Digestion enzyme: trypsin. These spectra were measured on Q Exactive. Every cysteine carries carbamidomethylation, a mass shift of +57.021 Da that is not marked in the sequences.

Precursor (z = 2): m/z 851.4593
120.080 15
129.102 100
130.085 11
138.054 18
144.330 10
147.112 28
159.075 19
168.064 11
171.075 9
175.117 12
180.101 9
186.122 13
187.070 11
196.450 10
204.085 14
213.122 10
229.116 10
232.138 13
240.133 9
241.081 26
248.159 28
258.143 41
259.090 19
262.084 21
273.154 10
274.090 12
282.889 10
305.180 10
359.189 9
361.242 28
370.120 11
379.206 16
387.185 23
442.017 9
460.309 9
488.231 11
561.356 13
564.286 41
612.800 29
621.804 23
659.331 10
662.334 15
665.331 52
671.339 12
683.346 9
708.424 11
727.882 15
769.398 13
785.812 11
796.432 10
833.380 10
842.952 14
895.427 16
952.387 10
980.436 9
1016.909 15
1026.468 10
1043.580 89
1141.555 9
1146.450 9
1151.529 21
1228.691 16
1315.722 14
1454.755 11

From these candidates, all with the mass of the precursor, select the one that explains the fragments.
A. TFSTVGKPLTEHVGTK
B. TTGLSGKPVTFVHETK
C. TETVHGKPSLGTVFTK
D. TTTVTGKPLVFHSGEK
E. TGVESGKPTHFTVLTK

E
Matched b and y fragment ions: 5 for A, 4 for B, 4 for C, 1 for D and 18 for E.

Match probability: 99%
Annotation: y1+ 147.112; y2+ 248.159; y3+ 361.242; y4+ 460.309; y5+ 561.356; y6+ 708.424; y9+ 1043.580; y11+ 1228.691; y12+ 1315.722; b2+ 159.075; b3+ 258.143; b4+ 387.185; b7+ 659.331; b11+ 1141.555; b12++ 621.804; b13++ 671.339; b14+ 1454.755; b14++ 727.882; y1-H2O+ 129.102; y1-NH3+ 130.085; b3-H2O+ 240.133; b12-H2O++ 612.800; b13-H2O++ 662.334; b15-H2O++ 769.398; a4+ 359.189; GK internal 186.122; VE internal 229.116; SGK internal 273.154; PTHFTV internal 683.346; imm F 120.080